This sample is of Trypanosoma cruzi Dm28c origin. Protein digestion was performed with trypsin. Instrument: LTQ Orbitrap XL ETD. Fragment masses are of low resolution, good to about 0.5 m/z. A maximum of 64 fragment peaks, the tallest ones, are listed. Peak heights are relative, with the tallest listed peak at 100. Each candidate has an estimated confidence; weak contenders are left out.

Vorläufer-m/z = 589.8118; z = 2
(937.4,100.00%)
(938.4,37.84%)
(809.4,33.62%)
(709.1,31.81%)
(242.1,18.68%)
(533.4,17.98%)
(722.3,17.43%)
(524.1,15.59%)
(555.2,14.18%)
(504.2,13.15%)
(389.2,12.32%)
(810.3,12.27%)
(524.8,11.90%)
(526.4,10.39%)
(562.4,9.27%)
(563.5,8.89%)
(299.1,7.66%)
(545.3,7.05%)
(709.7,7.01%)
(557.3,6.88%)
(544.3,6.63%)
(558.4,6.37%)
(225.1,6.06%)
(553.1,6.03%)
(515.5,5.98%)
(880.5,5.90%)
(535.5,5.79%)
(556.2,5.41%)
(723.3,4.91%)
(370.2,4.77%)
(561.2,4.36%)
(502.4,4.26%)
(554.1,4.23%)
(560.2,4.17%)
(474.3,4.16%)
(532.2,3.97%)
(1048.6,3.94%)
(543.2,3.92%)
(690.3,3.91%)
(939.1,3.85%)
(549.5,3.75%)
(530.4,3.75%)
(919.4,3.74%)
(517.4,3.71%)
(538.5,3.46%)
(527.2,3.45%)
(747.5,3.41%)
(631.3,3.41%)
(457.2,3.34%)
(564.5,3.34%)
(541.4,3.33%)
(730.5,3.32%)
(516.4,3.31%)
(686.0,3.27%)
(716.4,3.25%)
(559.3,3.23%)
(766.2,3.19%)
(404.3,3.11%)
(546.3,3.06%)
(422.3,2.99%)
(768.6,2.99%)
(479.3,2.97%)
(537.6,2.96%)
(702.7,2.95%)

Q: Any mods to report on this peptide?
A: Nope.

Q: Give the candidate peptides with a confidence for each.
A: IQGASFADTLR, 99%

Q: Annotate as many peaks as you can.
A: 937.4 -> y9, 938.4 -> y9 isotope, 809.4 -> y7, 242.1 -> b2, 533.4 -> y10 2+, 722.3 -> y6, 504.2 -> y4, 389.2 -> y3, 810.3 -> y7 isotope, 524.8 -> y10-H2O 2+ or y10-NH3 2+, 299.1 -> b3, 557.3 -> y5-H2O, 225.1 -> b2-NH3, 723.3 -> y6 isotope, 370.2 -> b4, 919.4 -> y9-H2O, 457.2 -> b5

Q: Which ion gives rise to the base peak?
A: You are looking at y9 at m/z 937.4, which corresponds to the last 9 residues (GASFADTLR), charge 1+.

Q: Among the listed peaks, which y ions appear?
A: y3, y4, y6, y7, y9 and y10.

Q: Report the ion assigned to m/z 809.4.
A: Peak at m/z 809.4, assigned y7: the last 7 residues (SFADTLR), charge 1+.

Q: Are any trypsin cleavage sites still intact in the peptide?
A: Missed cleavages: none.